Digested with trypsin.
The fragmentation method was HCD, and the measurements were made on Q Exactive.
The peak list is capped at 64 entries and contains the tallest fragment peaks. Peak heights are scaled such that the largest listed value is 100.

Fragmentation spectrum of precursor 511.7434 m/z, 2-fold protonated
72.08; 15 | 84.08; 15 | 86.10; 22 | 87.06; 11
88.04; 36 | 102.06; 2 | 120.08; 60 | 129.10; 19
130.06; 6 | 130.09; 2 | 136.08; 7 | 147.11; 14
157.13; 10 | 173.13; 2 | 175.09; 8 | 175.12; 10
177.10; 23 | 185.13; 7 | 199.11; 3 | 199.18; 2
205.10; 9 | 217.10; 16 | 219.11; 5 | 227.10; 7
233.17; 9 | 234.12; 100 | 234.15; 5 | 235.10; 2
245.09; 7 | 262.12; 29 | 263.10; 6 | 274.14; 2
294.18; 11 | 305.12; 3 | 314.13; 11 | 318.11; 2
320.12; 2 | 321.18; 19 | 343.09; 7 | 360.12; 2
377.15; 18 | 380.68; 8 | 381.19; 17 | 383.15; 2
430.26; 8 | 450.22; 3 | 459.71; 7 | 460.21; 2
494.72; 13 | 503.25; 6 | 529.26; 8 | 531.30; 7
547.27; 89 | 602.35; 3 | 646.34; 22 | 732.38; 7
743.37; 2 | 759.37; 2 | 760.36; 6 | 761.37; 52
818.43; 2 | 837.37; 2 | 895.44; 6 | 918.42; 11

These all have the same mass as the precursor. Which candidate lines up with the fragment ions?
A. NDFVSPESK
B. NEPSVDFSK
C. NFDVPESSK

Answer: C (NFDVPESSK). Match counts for b and y ions: 6 for A, 2 for B and 11 for C.

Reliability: 0.99
Peaks accounted for:
  234.12 a2
  547.27 y5
  120.08 Imm-F
  761.37 y7
  88.04 Imm-D
  262.12 b2
  646.34 y6
  129.10 y1-H2O
  321.18 y3
  377.15 b3
  381.19 y7++
  217.10 y4-NH3++
  84.08 Imm-K-NH3
  72.08 Imm-V
  147.11 y1
  87.06 a1
  314.13 internal PES
  529.26 y5-H2O
  227.10 internal PE
  245.09 b2-NH3
  263.10 internal FD
  234.15 y2
  450.22 y4
  199.11 internal PE-CO
  274.14 y5++
  102.06 Imm-E
  130.09 y1-NH3
  360.12 b3-NH3
  743.37 y7-H2O